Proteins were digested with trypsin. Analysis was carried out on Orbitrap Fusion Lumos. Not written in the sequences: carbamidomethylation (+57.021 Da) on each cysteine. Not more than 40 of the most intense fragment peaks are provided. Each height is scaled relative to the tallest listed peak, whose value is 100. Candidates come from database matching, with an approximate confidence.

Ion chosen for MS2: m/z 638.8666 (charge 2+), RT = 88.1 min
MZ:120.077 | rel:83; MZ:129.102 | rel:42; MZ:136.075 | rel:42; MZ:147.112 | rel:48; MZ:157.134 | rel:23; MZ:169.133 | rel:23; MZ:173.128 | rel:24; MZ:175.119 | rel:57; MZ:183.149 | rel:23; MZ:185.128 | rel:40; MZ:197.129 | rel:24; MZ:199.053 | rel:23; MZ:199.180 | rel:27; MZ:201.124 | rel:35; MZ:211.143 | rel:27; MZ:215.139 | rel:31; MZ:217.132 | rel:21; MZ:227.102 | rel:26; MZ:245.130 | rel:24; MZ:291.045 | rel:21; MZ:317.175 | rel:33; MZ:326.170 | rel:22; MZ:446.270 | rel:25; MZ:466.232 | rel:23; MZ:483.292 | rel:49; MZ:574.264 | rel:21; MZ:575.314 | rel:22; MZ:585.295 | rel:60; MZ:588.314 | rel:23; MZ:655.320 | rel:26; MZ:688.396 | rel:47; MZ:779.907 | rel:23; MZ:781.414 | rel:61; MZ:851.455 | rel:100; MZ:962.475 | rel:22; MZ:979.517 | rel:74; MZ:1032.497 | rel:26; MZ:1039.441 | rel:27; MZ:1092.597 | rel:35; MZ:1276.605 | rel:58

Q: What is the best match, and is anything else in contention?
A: LALQYLELTGR
Probability: 0.99

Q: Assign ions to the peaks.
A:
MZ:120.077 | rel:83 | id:?; MZ:129.102 | rel:42 | id:?; MZ:136.075 | rel:42 | id:imm. Y; MZ:147.112 | rel:48 | id:?; MZ:157.134 | rel:23 | id:a(2); MZ:169.133 | rel:23 | id:?; MZ:173.128 | rel:24 | id:?; MZ:175.119 | rel:57 | id:y(1); MZ:183.149 | rel:23 | id:?; MZ:185.128 | rel:40 | id:b(2); MZ:197.129 | rel:24 | id:?; MZ:199.053 | rel:23 | id:?; MZ:199.180 | rel:27 | id:?; MZ:201.124 | rel:35 | id:?; MZ:211.143 | rel:27 | id:?; MZ:215.139 | rel:31 | id:?; MZ:217.132 | rel:21 | id:?; MZ:227.102 | rel:26 | id:?; MZ:245.130 | rel:24 | id:?; MZ:291.045 | rel:21 | id:?; MZ:317.175 | rel:33 | id:?; MZ:326.170 | rel:22 | id:?; MZ:446.270 | rel:25 | id:y(4); MZ:466.232 | rel:23 | id:?; MZ:483.292 | rel:49 | id:?; MZ:574.264 | rel:21 | id:?; MZ:575.314 | rel:22 | id:y(5); MZ:585.295 | rel:60 | id:?; MZ:588.314 | rel:23 | id:?; MZ:655.320 | rel:26 | id:?; MZ:688.396 | rel:47 | id:y(6); MZ:779.907 | rel:23 | id:?; MZ:781.414 | rel:61 | id:?; MZ:851.455 | rel:100 | id:y(7); MZ:962.475 | rel:22 | id:?; MZ:979.517 | rel:74 | id:y(8); MZ:1032.497 | rel:26 | id:?; MZ:1039.441 | rel:27 | id:?; MZ:1092.597 | rel:35 | id:y(9); MZ:1276.605 | rel:58 | id:?

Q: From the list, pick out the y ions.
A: y1, y4, y5, y6, y7, y8 and y9.

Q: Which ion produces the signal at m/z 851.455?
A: The peak at m/z 851.455 is the ion y(7), which here means the last 7 residues (YLELTGR), charge 1+.